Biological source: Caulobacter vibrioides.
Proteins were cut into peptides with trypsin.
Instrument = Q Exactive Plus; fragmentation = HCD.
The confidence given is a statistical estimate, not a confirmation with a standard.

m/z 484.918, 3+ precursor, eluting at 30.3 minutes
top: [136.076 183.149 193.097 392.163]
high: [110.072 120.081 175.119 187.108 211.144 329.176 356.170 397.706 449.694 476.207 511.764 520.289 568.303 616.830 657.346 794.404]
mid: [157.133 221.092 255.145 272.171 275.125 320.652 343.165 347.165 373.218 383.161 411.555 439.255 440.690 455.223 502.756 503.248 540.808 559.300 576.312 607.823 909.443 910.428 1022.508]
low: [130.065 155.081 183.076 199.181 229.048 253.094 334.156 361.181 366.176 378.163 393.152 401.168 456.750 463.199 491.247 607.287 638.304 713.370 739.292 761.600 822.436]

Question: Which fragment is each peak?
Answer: y1 (175.12); y2 (272.17); y3 (373.22); y4 (520.29); y5 (657.35); y5++ (329.18); y6 (794.40); y6++ (397.71); y7++ (455.22); y8 (1022.51); y8++ (511.76); y9++ (568.30); y10++ (616.83); y10+++ (411.56); b2 (221.09); y2-NH3 (255.15); y8-H2O++ (502.76); y8-NH3++ (503.25); y9-H2O++ (559.30); y10-H2O++ (607.82); a2 (193.10); internal PL-CO (183.15); internal PL (211.14); internal DH (253.09); internal HH (275.13); internal LDH (366.18); internal PLLD (439.26); internal PLLDH (576.31); internal PLLDHH (713.37); Imm-H (110.07); Imm-F (120.08); Imm-Y (136.08)

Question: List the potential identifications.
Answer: GYPLLDHHFTPR
Confidence in the match: 99%